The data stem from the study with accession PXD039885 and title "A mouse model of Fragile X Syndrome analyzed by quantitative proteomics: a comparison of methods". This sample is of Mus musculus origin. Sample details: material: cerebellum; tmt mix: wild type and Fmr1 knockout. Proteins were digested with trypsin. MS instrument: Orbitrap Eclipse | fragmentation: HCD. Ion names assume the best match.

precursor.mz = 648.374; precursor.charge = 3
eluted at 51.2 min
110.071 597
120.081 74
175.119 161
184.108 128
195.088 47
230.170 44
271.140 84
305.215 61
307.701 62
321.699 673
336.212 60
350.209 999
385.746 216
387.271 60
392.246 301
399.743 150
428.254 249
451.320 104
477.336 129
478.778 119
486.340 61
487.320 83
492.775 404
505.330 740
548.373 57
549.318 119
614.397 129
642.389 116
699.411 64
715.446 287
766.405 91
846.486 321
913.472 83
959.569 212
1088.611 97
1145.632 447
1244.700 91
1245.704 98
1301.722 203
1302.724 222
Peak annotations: y1 at 175.119, y3 at 387.271, y4 at 486.340, y5 at 614.397, y5^2 at 307.701, y6 at 715.446, y7 at 846.486, y8 at 959.569, y9 at 1088.611, y10 at 1145.632, y11 at 1244.700, y12 at 1301.722, b1 at 392.246, b2 at 505.330, b3 at 642.389, b3^2 at 321.699, b4 at 699.411, b4^2 at 350.209, b5^2 at 399.743, b6^2 at 428.254, b7^2 at 492.775, b8^2 at 549.318, b2-H2O at 487.320, a2 at 477.336, internal-HG at 195.088, H immonium at 110.071, whole tag at 305.215, y11 isotope at 1245.704, y12 isotope at 1302.724
Sequence: (+304.21)-SIHGVGELMTQVVLR
P(correct): 99%
Mods: a TMTpro tag on the N-terminus
Share of listed intensity explained: 87%
Bond coverage: 13 of 14
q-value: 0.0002
From protein: Inositol 1,4,5-trisphosphate-gated calcium channel ITPR1 (Itpr1, P11881)
Protein positions: 923-937
Neutral mass: 1942.100 Da